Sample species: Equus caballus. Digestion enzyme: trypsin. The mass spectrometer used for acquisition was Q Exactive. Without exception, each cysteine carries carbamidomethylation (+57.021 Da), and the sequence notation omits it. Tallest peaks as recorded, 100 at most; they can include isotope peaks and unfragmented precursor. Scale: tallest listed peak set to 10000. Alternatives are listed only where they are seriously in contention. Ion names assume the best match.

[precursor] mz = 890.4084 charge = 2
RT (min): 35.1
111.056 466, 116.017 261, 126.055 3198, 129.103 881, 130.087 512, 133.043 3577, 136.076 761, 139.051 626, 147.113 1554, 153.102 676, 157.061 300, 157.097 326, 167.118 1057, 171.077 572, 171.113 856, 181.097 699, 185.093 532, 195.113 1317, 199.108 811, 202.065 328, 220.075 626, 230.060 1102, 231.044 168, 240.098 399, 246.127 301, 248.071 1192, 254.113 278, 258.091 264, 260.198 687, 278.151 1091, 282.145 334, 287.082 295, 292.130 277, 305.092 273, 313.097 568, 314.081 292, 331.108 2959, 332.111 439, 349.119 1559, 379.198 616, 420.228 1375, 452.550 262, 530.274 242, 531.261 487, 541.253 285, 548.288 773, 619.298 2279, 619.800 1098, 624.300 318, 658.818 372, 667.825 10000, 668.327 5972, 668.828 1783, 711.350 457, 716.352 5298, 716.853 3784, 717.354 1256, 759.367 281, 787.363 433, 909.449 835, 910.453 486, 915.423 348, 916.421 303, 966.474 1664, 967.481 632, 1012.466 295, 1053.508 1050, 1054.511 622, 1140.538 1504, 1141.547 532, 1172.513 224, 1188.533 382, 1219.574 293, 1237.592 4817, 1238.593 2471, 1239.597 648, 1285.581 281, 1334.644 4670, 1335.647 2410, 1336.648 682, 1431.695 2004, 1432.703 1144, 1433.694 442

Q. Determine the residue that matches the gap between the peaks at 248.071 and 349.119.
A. That is a gap of 101.048, so it matches threonine (T) (residue mass 101.048).

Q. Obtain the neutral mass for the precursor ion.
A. In daltons, 1778.802, from (m/z − 1.00728) × 2.

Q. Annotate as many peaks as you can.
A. 147.113 y1 +K, 260.198 y2 +L, 420.228 y3 +C, 548.288 y4 +Q, 711.350 y5 +Y, 909.449 y7 +PT, 966.474 y8 +G, 1053.508 y9 +S, 1140.538 y10 +S, 1237.592 y11 +P, 619.298 y11^2, 1334.644 y12 +P, 667.825 y12^2, 1431.695 y13 +P, 716.352 y13^2, 248.071 b2 +CS, 349.119 b3 +T, 129.103 y1-H2O, 130.087 y1-NH3, 530.274 y4-H2O, 531.261 y4-NH3, 1219.574 y11-H2O, 658.818 y12-H2O^2, 230.060 b2-H2O, 331.108 b3-H2O, 133.043 a1, 220.075 a2, 157.097 int PS-CO, 167.118 int PP-CO, 171.113 int TP-CO, 181.097 int TP-H2O, 185.093 int PS, 195.113 int PP, 199.108 int TP, 282.145 int PPS, 292.130 int YQ, 379.198 int PPPS, 136.076 immonium Y, 332.111 b3-H2O 13C, 619.800 y11^2 13C, 668.327 y12^2 13C, 668.828 y12^2 13C2, 716.853 y13^2 13C, 717.354 y13^2 13C2, 910.453 y7 13C, 967.481 y8 13C, 1054.511 y9 13C, 1141.547 y10 13C, 1238.593 y11 13C, 1239.597 y11 13C2, 1335.647 y12 13C, 1336.648 y12 13C2, 1432.703 y13 13C

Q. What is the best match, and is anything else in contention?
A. CSTPPPSSGPTYQCLK
Estimated confidence: 99%

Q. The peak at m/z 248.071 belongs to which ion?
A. The annotation at m/z 248.071 is b2, which stands for the first 2 residues (CS), charge 1+.

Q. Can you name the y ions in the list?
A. y1, y2, y3, y4, y5, y7, y8, y9, y10, y11, y12 and y13.